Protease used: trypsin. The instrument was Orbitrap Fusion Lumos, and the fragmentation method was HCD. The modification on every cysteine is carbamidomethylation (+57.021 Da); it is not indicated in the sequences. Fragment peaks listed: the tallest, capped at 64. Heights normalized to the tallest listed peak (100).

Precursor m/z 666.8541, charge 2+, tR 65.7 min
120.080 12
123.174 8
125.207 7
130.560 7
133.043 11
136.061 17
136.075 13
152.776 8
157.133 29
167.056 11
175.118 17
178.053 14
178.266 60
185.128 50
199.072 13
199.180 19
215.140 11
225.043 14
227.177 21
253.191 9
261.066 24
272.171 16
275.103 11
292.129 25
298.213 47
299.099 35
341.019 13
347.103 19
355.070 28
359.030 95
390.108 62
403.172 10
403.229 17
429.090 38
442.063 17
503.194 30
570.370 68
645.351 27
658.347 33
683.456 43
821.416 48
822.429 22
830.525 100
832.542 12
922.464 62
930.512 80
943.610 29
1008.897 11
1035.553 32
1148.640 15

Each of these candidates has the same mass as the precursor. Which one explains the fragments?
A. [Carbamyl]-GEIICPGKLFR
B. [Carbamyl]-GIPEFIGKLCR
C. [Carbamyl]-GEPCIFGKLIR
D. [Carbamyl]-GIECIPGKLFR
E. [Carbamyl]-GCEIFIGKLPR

[Carbamyl]-GCEIFIGKLPR, listed as E.

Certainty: 85%
Fragment matches:
m/z 175.118: y1
m/z 272.171: y2
m/z 570.370: y5
m/z 683.456: y6
m/z 830.525: y7
m/z 943.610: y8
m/z 261.066: b2
m/z 390.108: b3
m/z 503.194: b4
m/z 658.347: parent-NH3 2+
m/z 120.080: imm(F)
m/z 133.043: imm(C(cam))